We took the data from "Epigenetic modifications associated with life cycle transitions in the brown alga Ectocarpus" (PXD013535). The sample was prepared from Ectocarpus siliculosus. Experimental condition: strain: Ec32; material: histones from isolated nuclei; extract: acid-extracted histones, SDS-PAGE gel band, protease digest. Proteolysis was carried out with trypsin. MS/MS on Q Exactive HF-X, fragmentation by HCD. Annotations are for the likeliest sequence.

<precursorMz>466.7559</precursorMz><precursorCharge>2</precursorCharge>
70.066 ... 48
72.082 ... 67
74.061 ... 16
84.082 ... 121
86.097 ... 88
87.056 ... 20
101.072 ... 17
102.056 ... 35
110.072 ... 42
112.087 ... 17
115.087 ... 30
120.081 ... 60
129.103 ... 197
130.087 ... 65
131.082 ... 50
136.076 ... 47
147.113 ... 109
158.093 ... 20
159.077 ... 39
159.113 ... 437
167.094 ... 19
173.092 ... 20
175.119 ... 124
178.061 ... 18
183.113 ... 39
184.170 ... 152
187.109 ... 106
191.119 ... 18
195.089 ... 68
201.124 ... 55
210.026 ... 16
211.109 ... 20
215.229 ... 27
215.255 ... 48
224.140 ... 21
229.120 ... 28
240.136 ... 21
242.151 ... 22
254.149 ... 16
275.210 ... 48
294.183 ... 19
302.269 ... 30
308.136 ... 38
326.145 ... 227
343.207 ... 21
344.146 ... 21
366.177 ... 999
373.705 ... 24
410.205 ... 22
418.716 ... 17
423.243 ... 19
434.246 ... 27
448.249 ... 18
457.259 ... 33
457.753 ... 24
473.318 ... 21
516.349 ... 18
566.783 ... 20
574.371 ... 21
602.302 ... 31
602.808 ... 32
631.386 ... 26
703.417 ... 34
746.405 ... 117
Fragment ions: 72.082 = immonium V | 84.082 = immonium K-NH3 | 86.097 = immonium L/I | 101.072 = immonium Q | 129.103 = y1-H2O | 130.087 = y1-NH3 | 147.113 = y1 | 159.113 = a2 | 187.109 = b2 | 275.210 = y2 | 344.146 = int DDI | 373.705 = y6^2+ | 423.243 = y7^2+ | 457.753 = precursor-H2O^2+ | 516.349 = y4 | 631.386 = y5 | 746.405 = y6
Candidate: SVDDIQKK
Est. probability: 0.99
Modifications: none
Elemental formula: C39H69N11O15
Monoisotopic mass: 931.4975 Da
Mass error: -0.2 ppm
Intensity explained: 35%
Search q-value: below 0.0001
From protein: Peroxisomal membrane protein-related (Esi_0165_0039, D8LGB2)
Residues: 114-121